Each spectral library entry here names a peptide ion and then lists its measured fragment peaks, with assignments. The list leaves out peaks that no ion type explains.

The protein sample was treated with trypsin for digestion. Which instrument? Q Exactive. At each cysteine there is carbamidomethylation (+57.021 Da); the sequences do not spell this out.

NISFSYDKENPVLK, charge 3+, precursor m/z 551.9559
120.081  44% Imm-F
129.103  66% y1-H2O
130.087  44% y1-NH3
136.076  64% Imm-Y
147.113  54% y1
200.140  100% a2
228.135  18% b2
260.197  30% y2
456.319  28% y4
570.364  10% y5
699.406  16% y6
827.498  18% y7
942.529  31% y8
1105.585  37% y9
1192.618  70% y10
1426.724  33% y12
Conf.: almost certain, 99%

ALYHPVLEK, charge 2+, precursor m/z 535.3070
84.045  5% Imm-E-H2O
84.081  53% Imm-K-NH3
86.097  59% Imm-L/I
101.108  4% Imm-K
102.056  7% Imm-E
110.072  52% Imm-H
129.103  51% y1-H2O
130.086  22% y1-NH3
136.076  52% Imm-Y
147.113  35% y1
157.134  37% a2
169.134  6% internal PV-CO
185.129  14% b2
197.129  17% internal PV
215.140  3% internal LE-CO
235.120  6% internal HP
243.135  5% internal LE
258.145  15% y2-H2O
273.135  14% internal YH-CO
276.156  10% y2
301.130  29% internal YH
310.213  10% internal PVL
389.240  23% y3
414.215  3% internal LYH
439.255  16% internal PVLE
457.258  17% a4
485.252  18% b4
488.309  8% y4
497.251  3% internal YHPV
567.353  4% y5-H2O
585.361  100% y5
681.373  14% b6
704.412  19% y6-H2O
722.420  30% y6
794.453  3% b7
885.482  10% y7
Conf.: almost certain, 99%

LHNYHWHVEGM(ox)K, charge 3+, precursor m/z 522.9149
110.069  100% Imm-H
129.103  46% y1-H2O
130.086  16% y1-NH3
136.076  29% Imm-Y
147.113  20% y1
159.092  32% Imm-W
223.156  20% a2
251.150  62% b2
287.171  16% y3-CH4SO
351.170  11% y3
365.194  10% b3
415.173  26% internal HNY
416.215  17% y4-CH4SO
480.215  9% y4
494.732  7% b7^2
515.283  27% y5-CH4SO
528.256  7% b4
552.231  14% internal HNYH
579.281  13% y5
652.343  31% y6-CH4SO
716.344  28% y6
838.423  28% y7-CH4SO
851.401  33% b6
902.417  7% y7
975.481  26% y8-CH4SO
1252.589  15% y10-CH4SO
1316.583  12% y10
1389.648  33% y11-CH4SO
1453.651  23% y11
Conf.: almost certain, 99%